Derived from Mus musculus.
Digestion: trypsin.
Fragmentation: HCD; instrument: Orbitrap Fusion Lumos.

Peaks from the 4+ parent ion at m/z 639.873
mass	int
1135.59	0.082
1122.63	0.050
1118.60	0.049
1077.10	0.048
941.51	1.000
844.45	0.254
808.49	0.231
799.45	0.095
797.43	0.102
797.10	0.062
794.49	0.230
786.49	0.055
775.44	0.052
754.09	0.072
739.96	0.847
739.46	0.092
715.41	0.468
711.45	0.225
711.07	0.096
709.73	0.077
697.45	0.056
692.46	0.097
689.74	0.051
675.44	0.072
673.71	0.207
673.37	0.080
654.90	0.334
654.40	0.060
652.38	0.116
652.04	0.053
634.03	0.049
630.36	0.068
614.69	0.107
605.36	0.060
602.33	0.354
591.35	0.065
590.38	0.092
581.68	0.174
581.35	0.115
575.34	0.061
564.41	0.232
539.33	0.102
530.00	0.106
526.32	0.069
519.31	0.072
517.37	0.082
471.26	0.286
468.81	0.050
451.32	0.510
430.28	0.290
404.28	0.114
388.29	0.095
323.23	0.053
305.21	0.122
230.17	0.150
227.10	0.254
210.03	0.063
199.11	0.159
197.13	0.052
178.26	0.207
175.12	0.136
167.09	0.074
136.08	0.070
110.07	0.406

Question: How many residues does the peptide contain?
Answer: 18 residues long.

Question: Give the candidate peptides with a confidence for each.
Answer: (+304.21)-VLTEK(+304.21)ELGHPEIGDAIAR
Confidence: 0.99
Other contenders: n/a

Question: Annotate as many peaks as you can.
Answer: 110.07 is H immonium, 175.12 is y1, 199.11 is internal PE-CO, 227.10 is internal PE, 305.21 is intact tag, 404.28 is b1, 430.28 is y4, 471.26 is y9^2+, 517.37 is b2, 539.33 is b9^3+, 590.38 is b5^2+, 602.33 is y6, 614.69 is b11^3+, 654.90 is b6^2+, 675.44 is internal K(+304.21)EL, 709.73 is b14^3+, 711.45 is b7^2+, 715.41 is y7, 739.96 is b8^2+, 808.49 is b9^2+, 844.45 is y8, 941.51 is y9, 1077.10 is y17^2+, 1135.59 is y11